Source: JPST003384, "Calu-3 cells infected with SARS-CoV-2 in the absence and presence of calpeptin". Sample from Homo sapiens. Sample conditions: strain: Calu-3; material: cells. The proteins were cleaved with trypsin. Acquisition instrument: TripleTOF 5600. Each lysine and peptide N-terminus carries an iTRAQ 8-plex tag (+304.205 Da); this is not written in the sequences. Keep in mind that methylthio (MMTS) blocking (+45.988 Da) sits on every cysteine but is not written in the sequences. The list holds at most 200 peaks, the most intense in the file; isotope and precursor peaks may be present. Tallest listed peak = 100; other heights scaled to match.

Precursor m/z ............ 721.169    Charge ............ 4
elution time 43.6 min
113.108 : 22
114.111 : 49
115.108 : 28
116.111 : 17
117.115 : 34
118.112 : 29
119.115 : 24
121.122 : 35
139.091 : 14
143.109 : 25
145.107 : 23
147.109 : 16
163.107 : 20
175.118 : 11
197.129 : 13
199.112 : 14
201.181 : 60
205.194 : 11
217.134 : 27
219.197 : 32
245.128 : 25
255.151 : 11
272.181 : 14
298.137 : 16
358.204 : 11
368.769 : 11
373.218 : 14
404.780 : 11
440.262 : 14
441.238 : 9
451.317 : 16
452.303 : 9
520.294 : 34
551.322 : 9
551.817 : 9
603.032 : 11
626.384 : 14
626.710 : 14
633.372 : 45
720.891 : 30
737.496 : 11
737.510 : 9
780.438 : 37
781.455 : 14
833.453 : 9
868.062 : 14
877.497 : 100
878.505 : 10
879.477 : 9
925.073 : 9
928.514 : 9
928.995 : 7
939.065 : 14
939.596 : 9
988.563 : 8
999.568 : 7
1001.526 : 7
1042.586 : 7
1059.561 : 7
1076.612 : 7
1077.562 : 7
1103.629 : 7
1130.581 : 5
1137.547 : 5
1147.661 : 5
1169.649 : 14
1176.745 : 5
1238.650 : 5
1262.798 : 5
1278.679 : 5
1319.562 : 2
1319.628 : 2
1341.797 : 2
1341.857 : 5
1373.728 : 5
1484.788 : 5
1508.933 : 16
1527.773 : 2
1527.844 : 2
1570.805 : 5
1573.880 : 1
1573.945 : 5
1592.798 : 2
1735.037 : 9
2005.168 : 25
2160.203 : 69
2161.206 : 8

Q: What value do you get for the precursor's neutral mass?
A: A neutral mass of 2880.647 Da follows from (m/z − 1.00728) × 4.

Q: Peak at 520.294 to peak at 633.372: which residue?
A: Taking the difference yields 113.078, in agreement with leucine or isoleucine (L/I), residue mass 113.084.

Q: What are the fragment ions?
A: y1 +R 175.118; y3 +TP 373.218; y4 +F 520.294; y5 +L 633.372; y6 +F 780.438; y7 +P 877.497; y12 1373.728; b1 +K 737.510; b2++ +A 404.780; b9 1508.933; b11 +PE 1735.037; b13++ +AA 939.065; b13+++ 626.384; b14 +Q 2005.168; y9-NH3 1059.561; y10-NH3 1130.581; int PEA 298.137; tag reporter 113.108; tag reporter 114.111; tag reporter 115.108; tag reporter 116.111; tag reporter 117.115; tag reporter 118.112; tag reporter 119.115; tag reporter 121.122; y7 isotope 878.505

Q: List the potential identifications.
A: KAPPRPGPVPEAAQPFLFTPR - very strong

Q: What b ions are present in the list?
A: b1, b2, b9, b11, b13 and b14.